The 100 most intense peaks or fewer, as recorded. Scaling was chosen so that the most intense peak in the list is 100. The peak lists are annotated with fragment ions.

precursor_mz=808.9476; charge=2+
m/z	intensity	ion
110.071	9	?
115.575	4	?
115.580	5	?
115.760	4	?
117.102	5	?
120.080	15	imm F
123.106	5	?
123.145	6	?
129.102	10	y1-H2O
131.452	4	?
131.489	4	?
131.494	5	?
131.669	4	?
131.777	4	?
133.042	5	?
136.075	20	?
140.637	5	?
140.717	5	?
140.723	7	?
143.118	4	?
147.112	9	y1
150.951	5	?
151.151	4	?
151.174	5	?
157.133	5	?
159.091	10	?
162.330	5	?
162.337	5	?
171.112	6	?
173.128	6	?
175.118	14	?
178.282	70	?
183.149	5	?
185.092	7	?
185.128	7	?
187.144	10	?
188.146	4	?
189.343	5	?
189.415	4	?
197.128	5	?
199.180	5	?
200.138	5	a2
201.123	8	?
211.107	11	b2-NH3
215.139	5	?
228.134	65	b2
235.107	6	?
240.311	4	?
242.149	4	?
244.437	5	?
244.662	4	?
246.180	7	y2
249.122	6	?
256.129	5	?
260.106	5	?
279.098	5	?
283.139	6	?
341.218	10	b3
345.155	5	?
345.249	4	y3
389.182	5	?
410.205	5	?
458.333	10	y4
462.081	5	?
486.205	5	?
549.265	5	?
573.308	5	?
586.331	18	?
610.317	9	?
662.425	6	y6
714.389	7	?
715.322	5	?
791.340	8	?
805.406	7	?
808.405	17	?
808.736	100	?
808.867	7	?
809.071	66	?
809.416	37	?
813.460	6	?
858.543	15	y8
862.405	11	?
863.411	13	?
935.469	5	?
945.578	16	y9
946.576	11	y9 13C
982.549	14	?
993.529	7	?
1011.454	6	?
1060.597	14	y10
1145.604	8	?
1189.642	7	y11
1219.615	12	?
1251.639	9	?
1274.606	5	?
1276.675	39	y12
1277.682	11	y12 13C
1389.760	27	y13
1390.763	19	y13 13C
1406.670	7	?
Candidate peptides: {"VQISEDSPVGFLVVK": "high, 99%"}
Molecular formula: C74H121N17O23
Theoretical neutral mass: 1615.8821 Da
Matched intensity: 29%
Backbone bonds with an ion: 11 of 14
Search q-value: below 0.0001
Protein: Protocadherin beta-13 (PCDHB13, Q9Y5F0)
Residues: 250-264
Organism: Homo sapiens
Measured neutral mass: 1615.881 Da
Order not fixed by the main ion series: V1-Q2, P8-V9, G10-F11

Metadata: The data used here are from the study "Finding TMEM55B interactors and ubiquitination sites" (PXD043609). Sample from Homo sapiens. The study asks how the lysosomal protein TMEM55B coordinates cellular responses to oxidative stress. GFP-tagged TMEM55B (wild type or the PPXY-motif mutant P66A) was immunoprecipitated from U2OS cells treated with or without sodium arsenite, and the interactors and ubiquitination sites of TMEM55B were identified by mass spectrometry. Proteins were proteolysed with trypsin. Spectra were recorded on Orbitrap Fusion Lumos using HCD fragmentation.